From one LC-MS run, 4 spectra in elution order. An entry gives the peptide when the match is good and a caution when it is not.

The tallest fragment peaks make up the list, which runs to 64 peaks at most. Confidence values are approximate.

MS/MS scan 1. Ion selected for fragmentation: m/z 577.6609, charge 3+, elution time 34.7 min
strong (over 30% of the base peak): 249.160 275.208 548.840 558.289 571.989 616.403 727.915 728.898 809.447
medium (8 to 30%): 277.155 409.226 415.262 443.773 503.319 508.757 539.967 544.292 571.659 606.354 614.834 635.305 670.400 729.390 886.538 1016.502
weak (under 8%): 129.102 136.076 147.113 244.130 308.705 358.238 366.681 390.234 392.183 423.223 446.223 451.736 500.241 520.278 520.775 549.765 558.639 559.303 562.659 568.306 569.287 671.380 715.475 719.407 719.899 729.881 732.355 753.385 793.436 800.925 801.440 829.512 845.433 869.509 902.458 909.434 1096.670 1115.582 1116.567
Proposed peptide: IYDKDPLGNVLIDKK [very high]
Theoretical neutral mass: 1729.9614 Da | Neutral mass: 1729.961 Da
Fragment annotation: y1-H2O (129.10) | imm. Y (136.08) | y1 (147.11) | int(DK) (244.13) | a2 (249.16) | y2 (275.21) | b2 (277.16) | y5++ (308.71) | y6++ (358.24) | b6++ (366.68) | y3 (390.23) | b3 (392.18) | y7++ (415.26) | b7++ (423.22) | y8++ (443.77) | b8++ (451.74) | b9-NH3++ (500.24) | y4 (503.32) | b9++ (508.76) | b4 (520.28) | y14+++ (539.97) | y10++ (548.84) | b10++ (558.29) | parent-H2O+++ (571.66) | parent-NH3+++ (571.99) | y11++ (606.35) | b11++ (614.83) | y5 (616.40) | b5 (635.31) | y12++ (670.40) | b12++ (671.38) | y6 (715.48) | y13-NH3++ (719.41) | y13++ (727.92) | b13++ (728.90) | b6 (732.36) | y14-NH3++ (800.93) | y14++ (809.45) | y7 (829.51) | b7 (845.43) | y8-NH3 (869.51) | y8 (886.54) | b8 (902.46) | b9 (1016.50) | y10 (1096.67) | b10 (1115.58)

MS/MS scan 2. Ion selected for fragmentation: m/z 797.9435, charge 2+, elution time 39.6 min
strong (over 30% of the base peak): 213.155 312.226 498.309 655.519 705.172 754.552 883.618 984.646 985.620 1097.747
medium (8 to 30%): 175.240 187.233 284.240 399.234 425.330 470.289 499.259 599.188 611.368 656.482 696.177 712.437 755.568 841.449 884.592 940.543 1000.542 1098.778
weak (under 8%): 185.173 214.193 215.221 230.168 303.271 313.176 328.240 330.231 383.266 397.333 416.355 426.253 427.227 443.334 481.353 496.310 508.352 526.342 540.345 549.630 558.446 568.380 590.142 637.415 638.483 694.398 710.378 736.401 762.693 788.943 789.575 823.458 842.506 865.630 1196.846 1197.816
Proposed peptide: ADPDVLTEVPAALKR [low]
Neutral mass: 1593.872 Da
Fragment annotation: parent-H2O++ (788.94)

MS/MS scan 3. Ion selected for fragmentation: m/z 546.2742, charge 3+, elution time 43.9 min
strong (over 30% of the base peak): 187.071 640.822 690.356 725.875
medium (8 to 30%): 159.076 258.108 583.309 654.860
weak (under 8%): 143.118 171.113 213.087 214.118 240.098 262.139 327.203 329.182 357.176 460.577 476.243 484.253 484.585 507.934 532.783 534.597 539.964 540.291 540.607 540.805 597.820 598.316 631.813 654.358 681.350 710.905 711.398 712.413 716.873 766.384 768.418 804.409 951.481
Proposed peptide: DAAVDTLFGDLKEDK [very high]
Theoretical neutral mass: 1635.7992 Da | Neutral mass: 1635.801 Da
Fragment annotation: int(AV-CO) (143.12) | a2 (159.08) | int(AV) (171.11) | b2 (187.07) | b3-H2O (240.10) | b3 (258.11) | y2 (262.14) | a4 (329.18) | b4 (357.18) | y8++ (476.24) | y13+++ (484.25) | y13+++ 13C (484.59) | y14+++ (507.93) | y9++ (532.78) | y10++ (583.31) | y11-H2O++ (631.81) | y11++ (640.82) | y12-H2O++ (681.35) | y12++ (690.36) | y13-H2O++ (716.87) | y13++ (725.88) | y7 (804.41) | y8 (951.48)

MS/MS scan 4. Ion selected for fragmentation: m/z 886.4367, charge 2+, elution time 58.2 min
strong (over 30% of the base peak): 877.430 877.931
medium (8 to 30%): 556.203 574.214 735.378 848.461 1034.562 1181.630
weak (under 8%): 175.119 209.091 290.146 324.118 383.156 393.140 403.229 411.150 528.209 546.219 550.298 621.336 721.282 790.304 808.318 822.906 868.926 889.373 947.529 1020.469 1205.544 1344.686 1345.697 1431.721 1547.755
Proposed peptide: QPDSYFSVLNAFIDR [very high]
Theoretical neutral mass: 1770.8577 Da | Neutral mass: 1770.859 Da
Fragment annotation: y1 (175.12) | b2-NH3 (209.09) | y2 (290.15) | b3-NH3 (324.12) | y3 (403.23) | b4-NH3 (411.15) | y4 (550.30) | b5-NH3 (574.21) | y5 (621.34) | b6-NH3 (721.28) | y6 (735.38) | b7-NH3 (808.32) | y7 (848.46) | parent-H2O++ (877.43) | parent-H2O++ 13C (877.93) | y8 (947.53) | b9-NH3 (1020.47) | y9 (1034.56) | y10 (1181.63) | b11-NH3 (1205.54) | y11 (1344.69) | y11 13C (1345.70) | y12 (1431.72)

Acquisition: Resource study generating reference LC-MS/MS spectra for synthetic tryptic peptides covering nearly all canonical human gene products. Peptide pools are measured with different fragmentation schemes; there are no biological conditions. Conditions of this sample: run type: standard. These are HCD spectra. These are synthetic peptides, not a digest.